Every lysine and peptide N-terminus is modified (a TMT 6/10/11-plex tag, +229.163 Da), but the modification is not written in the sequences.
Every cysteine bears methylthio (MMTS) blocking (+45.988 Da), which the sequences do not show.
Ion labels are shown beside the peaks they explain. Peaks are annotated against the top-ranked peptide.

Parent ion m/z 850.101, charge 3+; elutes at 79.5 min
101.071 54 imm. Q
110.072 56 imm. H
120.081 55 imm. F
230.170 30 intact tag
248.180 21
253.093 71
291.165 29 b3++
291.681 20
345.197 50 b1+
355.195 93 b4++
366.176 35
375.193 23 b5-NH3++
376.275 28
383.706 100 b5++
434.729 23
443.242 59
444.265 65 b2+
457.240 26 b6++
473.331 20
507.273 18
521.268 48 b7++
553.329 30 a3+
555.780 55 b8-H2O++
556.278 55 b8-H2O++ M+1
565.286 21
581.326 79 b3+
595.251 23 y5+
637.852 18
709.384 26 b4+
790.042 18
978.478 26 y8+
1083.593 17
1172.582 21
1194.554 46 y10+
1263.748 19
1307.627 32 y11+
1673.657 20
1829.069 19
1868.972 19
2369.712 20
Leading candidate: DVHQGFQSLLTDLNRPGMQY (99%)
Molecular formula: C109[13C]4H175N30[15N]O34S; Theoretical neutral mass: 2547.2743 Da; Share of listed intensity explained: 67%; Cleavages seen: 11 of 19; Protein: Serpin family B member 9 (SERPINB9, G1SN70); Location: 65-84; Organism: Oryctolagus cuniculus; Measured neutral mass: 2547.281 Da; Cleavage: one end was not made by the enzyme

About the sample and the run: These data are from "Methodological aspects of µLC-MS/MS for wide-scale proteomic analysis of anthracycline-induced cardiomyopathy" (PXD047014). Taxonomy: Oryctolagus cuniculus. Proteolysis: trypsin. The mass spectrometer used was Q Exactive, with HCD as the fragmentation method.